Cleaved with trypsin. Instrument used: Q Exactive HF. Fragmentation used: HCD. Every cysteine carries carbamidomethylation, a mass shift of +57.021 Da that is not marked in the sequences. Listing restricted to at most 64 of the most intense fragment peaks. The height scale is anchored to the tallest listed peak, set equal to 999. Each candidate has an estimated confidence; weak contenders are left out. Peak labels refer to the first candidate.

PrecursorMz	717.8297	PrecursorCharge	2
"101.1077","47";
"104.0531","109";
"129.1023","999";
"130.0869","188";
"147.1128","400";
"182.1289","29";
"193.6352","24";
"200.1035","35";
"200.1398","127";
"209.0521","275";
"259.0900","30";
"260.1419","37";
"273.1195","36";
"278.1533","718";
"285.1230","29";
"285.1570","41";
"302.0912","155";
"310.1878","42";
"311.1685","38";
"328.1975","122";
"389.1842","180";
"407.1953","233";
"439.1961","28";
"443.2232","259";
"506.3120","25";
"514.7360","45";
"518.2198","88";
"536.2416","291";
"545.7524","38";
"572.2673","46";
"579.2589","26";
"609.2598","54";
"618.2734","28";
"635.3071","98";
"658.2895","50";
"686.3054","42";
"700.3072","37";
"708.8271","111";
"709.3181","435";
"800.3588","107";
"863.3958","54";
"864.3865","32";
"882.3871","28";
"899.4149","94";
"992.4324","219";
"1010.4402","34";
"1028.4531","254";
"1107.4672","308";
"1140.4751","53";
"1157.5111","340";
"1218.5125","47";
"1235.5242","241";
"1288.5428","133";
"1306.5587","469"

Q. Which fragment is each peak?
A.
- 147.1128: y1
- 278.1533: y2
- 407.1953: y3
- 536.2416: y4
- 635.3071: y5
- 863.3958: y7
- 992.4324: y8
- 1107.4672: y9
- 1235.5242: y10
- 618.2734: y10 2+
- 1306.5587: y11
- 200.1398: b2
- 328.1975: b3
- 443.2232: b4
- 572.2673: b5
- 686.3054: b6
- 800.3588: b7
- 899.4149: b8
- 1028.4531: b9
- 514.7360: b9 2+
- 1157.5111: b10
- 579.2589: b10 2+
- 1288.5428: b11
- 129.1023: y1-H2O
- 130.0869: y1-NH3
- 260.1419: y2-H2O
- 389.1842: y3-H2O
- 518.2198: y4-H2O
- 1218.5125: y10-NH3
- 609.2598: y10-H2O 2+
- 182.1289: b2-H2O
- 310.1878: b3-H2O
- 311.1685: b3-NH3
- 882.3871: b8-NH3
- 1010.4402: b9-H2O
- 1140.4751: b10-NH3
- 101.1077: a1
- 708.8271: precursor-H2O 2+
- 709.3181: precursor-NH3 2+
- 200.1035: internal AQ
- 259.0900: internal EE
- 104.0531: Imm-M

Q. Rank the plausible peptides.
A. KAQDENNVEEMK
How sure: 0.99